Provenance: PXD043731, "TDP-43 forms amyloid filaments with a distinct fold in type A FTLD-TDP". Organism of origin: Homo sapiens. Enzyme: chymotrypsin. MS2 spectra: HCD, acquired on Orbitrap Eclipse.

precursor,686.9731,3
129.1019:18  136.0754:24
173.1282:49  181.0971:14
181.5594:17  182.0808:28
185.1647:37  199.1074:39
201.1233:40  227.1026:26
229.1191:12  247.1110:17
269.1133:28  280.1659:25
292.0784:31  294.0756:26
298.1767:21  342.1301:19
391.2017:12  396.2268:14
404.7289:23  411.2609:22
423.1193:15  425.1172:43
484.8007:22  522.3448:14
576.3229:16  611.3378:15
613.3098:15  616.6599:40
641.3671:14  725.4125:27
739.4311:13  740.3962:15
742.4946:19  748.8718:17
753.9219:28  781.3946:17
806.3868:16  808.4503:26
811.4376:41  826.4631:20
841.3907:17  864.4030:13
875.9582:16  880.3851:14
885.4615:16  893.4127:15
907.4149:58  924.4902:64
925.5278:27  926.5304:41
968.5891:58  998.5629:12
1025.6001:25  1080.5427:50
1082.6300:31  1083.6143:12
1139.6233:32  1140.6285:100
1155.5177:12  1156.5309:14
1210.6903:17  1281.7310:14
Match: GGMSDDSPGRELPRPEMPM
Probability correct: 90%
PTMs: none | Elemental formula: C83H135N25O30S3 | Monoisotopic mass: 2057.8969 Da | Matched intensity: 8% | Bond coverage: 5 of 18 | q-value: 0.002 | Protein match: Cytosolic endo-beta-N-acetylglucosaminidase (ENGASE, Q8NFI3) | Protein positions: 667-685 | Organism: Homo sapiens | Precursor neutral mass: 2057.897 Da | Peptide ends: one end was not made by the enzyme | Residues the ladder does not order: G1-M3, S4-D5, S7-E16, P18-M19
Peak annotations:
y2 247.1110
y13^2+ 748.8718
y14^2+ 806.3868
b16^2+ 841.3907
y16^2+ 907.4149